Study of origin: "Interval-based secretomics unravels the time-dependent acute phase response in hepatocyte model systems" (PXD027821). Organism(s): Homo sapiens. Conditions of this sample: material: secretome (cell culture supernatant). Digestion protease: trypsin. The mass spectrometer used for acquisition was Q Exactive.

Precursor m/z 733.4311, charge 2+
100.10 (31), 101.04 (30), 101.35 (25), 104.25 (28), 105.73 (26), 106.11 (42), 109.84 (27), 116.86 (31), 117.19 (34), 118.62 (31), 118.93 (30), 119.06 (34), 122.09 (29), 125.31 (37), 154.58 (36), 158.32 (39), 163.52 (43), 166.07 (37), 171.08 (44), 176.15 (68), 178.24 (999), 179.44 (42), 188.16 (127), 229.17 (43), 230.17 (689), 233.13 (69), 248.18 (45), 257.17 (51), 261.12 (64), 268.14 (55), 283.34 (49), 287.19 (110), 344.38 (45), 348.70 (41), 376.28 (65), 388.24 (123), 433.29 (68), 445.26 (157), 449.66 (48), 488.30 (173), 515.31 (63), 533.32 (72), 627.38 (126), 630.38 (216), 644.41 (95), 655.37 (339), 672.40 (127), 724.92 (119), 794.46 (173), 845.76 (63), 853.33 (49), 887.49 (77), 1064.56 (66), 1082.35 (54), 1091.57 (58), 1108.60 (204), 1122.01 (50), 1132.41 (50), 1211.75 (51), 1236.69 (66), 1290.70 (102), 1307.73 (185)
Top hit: [TMT6plex]-GTGARPYTGK[TMT6plex]
Est. probability: 99%
PTMs: a TMT 6/10/11-plex tag on the N-terminus and a TMT 6/10/11-plex tag on K10; Formula: C59[13C]8H110N16[15N]2O18; Calculated monoisotopic mass: 1464.8455 Da; Error: +1.5 ppm; Matched intensity: 33%; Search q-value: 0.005; Precursor neutral mass: 1464.848 Da; Order not fixed by the main ion series: A4-R5, P6-T8
Ion assignments:
230.17	whole tag
655.37	b5-NH3
794.46	y5
445.26	b3
672.40	b5
388.24	b2
724.92	p-NH3++
287.19	b1
644.41	a5
433.29	y2
376.28	y1